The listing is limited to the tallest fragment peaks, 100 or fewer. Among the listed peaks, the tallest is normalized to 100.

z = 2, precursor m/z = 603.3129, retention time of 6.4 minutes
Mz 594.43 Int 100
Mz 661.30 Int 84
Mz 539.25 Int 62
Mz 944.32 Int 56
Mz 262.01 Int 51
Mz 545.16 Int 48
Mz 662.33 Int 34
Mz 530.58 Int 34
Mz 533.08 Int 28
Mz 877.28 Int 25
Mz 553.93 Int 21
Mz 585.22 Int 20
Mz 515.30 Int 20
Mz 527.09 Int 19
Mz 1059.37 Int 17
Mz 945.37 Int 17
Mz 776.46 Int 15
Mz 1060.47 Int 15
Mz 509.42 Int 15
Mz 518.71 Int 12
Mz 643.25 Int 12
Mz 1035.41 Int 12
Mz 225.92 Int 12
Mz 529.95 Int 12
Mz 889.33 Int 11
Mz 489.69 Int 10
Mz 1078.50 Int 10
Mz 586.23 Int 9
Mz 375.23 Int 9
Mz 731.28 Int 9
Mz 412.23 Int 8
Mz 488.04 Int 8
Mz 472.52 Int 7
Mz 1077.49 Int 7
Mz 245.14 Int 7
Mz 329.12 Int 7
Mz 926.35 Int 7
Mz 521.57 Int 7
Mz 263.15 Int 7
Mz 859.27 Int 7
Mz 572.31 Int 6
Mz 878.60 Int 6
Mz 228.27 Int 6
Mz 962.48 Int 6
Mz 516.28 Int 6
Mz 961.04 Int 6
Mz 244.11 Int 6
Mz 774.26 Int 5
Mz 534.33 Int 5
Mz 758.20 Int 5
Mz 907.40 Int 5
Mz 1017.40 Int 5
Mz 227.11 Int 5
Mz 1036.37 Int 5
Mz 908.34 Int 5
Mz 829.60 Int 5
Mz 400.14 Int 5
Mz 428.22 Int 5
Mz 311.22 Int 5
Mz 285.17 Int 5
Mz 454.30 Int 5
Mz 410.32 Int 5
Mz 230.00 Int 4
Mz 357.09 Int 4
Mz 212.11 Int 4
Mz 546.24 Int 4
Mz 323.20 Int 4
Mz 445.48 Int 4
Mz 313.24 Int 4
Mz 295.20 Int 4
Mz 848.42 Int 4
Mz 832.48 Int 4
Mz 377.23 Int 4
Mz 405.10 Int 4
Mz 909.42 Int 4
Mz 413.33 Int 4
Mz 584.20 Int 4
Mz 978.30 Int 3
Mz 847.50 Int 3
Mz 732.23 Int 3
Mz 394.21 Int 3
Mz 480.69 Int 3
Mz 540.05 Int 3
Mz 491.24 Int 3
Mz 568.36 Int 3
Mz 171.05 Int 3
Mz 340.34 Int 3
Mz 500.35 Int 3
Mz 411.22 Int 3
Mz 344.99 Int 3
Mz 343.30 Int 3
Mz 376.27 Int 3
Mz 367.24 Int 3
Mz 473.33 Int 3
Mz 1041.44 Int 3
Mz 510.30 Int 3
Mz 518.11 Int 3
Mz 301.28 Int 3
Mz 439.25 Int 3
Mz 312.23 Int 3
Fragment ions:
| m/z | ion |
|---|---|
| 594.43 | parent-H2O²⁺ |
| 661.30 | y5 |
| 944.32 | b9 |
| 262.01 | y2 |
| 545.16 | b6 |
| 662.33 | y5 iso1 |
| 533.08 | y4 |
| 877.28 | y7 |
| 553.93 | y10²⁺ |
| 527.09 | b6-H2O |
| 1059.37 | b10 |
| 945.37 | b9 iso1 |
| 776.46 | y6 |
| 1060.47 | b10 iso1 |
| 643.25 | y5-H2O |
| 1035.41 | y9 |
| 489.69 | y8²⁺ |
| 329.12 | b4 |
| 926.35 | b9-H2O |
| 859.27 | y7-H2O |
| 1017.40 | y9-H2O |
| 1036.37 | y9 iso1 |
| 546.24 | b6 iso1 |
| 978.30 | y8 |
| 171.05 | b2 |
| 1041.44 | b10-H2O |
Rank 1: VAGTTDKRDDK, probability 0.99
Theoretical neutral mass: 1204.6048 Da | Backbone bonds with an ion: 9 of 10 | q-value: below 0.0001 | From protein: Ferrichrome outer membrane transporter/phage receptor (fhuA, P06971) | Protein positions: 497-507

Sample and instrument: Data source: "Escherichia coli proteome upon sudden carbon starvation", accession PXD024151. Organism of origin: Escherichia coli. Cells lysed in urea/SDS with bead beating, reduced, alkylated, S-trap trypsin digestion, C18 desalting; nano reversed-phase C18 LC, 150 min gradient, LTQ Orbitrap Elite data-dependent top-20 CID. Protease: trypsin. Acquired on LTQ Orbitrap Elite with CID. Fragment tolerance: 0.5 m/z.